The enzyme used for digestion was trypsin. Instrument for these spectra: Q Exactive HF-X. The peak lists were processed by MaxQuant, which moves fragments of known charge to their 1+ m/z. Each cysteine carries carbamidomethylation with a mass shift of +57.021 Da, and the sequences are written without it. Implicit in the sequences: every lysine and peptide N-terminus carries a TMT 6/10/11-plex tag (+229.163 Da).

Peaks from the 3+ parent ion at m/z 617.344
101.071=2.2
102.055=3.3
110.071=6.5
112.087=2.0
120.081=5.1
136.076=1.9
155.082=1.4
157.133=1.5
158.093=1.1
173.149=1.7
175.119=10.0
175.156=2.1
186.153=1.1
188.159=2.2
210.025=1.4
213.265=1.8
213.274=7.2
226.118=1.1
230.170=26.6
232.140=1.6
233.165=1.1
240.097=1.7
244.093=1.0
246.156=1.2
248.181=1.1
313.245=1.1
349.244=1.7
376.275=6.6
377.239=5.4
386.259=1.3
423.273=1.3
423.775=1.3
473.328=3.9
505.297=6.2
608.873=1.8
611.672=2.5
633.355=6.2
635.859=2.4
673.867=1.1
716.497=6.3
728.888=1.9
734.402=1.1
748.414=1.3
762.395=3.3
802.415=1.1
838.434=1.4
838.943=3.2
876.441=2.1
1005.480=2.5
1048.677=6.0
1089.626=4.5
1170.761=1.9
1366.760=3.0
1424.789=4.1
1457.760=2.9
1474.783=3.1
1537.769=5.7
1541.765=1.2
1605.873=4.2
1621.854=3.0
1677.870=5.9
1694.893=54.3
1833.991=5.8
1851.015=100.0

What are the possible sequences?
FQQENEELKAR (prob. 99%)

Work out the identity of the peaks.
Q immonium: 101.071
E immonium: 102.055
R-NH3 immonium: 112.087
F immonium: 120.081
y1-NH3: 158.093
y1: 175.119
tag ion: 230.170
y2: 246.156
a1: 349.244
b1: 377.239
y5++: 423.273
y5++ M+1: 423.775
b2: 505.297
p-NH3+++: 611.672
b3: 633.355
y4: 716.497
y10-NH3++: 728.888
a4: 734.402
b4: 762.395
b5: 876.441
b6: 1005.480